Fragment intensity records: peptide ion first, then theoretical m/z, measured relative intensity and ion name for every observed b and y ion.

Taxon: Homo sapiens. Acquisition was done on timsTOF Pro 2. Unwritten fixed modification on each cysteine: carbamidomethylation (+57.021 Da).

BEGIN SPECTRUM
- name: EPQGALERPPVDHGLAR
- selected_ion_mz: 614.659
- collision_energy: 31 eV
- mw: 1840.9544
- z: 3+
# m/z|I|Ion
416.262|36|y4
481.264|74|y9(2+)
553.320|42|y5
623.836|65|y11(2+)
645.328|33|b12(2+)
668.347|10|y6
680.378|75|y12(2+)
742.368|100|b14(2+)
744.408|53|y14(2+)
808.437|93|y15(2+)
961.521|60|y9
END SPECTRUM

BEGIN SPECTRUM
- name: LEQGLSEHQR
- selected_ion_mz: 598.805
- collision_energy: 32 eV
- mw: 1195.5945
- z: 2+
# m/z|I|Ion
303.178|93|y2
428.214|83|b4
440.236|100|y3
569.279|89|y4
656.311|74|y5
826.417|29|y7
894.432|28|b8
954.475|89|y8
END SPECTRUM

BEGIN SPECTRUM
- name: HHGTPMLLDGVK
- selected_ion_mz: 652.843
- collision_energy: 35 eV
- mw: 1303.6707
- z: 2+
# m/z|I|Ion
275.125|81|b2
303.203|51|y3
433.194|26|b4
531.314|51|y5
661.287|55|b6
774.372|36|b7
872.491|44|y8
973.539|29|y9
1002.483|34|b9
1030.560|35|y10
1059.504|36|b10
1158.572|100|b11
1167.619|85|y11
END SPECTRUM

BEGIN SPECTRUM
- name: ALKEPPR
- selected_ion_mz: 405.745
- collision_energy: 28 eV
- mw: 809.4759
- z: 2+
# m/z|I|Ion
272.172|100|y2
369.224|19|y3
442.266|68|b4
498.267|49|y4
626.362|40|y5
739.446|54|y6
END SPECTRUM

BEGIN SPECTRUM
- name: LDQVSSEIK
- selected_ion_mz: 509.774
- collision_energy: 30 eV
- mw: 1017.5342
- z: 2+
# m/z|I|Ion
357.177|41|b3
456.245|31|b4
476.271|35|y4
543.277|33|b5
563.304|52|y5
662.372|45|y6
759.352|36|b7
790.430|12|y7
872.436|41|b8
905.457|100|y8
END SPECTRUM

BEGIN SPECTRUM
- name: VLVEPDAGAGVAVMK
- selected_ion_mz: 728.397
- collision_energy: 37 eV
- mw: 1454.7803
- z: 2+
# m/z|I|Ion
213.160|53|b2
278.153|26|y2
312.228|100|b3
377.222|34|y3
441.271|51|b4
448.259|37|y4
604.349|16|y6
675.386|35|y7
724.388|11|b7
732.407|18|y8
803.444|13|y9
918.471|21|y10
1008.536|18|b11
1015.524|100|y11
1079.573|45|b12
1144.567|64|y12
1178.642|32|b13
1243.635|24|y13
END SPECTRUM

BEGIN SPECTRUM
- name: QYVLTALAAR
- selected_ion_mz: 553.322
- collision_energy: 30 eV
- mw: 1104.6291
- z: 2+
# m/z|I|Ion
292.129|52|b2
317.193|41|y3
391.198|100|b3
501.314|32|y5
602.362|52|y6
715.446|94|y7
814.515|51|y8
END SPECTRUM

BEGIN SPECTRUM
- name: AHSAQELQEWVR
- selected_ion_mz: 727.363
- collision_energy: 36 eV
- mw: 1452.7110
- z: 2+
# m/z|I|Ion
296.135|100|b3
717.368|59|y5
865.416|85|b8
959.495|36|y7
1087.553|58|y8
1245.622|73|y10
END SPECTRUM

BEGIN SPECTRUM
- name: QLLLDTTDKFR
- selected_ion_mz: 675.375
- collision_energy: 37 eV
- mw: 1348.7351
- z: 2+
# m/z|I|Ion
355.234|42|b3
450.282|4|y3
565.309|50|y4
583.345|30|b5
666.357|69|y5
767.405|90|y6
882.432|100|y7
995.516|52|y8
1108.600|38|y9
1221.684|30|y10
END SPECTRUM

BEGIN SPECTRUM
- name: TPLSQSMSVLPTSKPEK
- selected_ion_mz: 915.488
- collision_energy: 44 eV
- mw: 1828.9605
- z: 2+
# m/z|I|Ion
373.208|83|y3
501.303|53|y4
527.282|88|b5
614.314|97|b6
745.355|100|b7
786.436|6|y7
832.387|35|b8
899.520|57|y8
931.455|41|b9
1044.539|37|b10
1216.661|80|y11
1303.693|41|y12
1431.751|38|y13
1457.767|64|b14
END SPECTRUM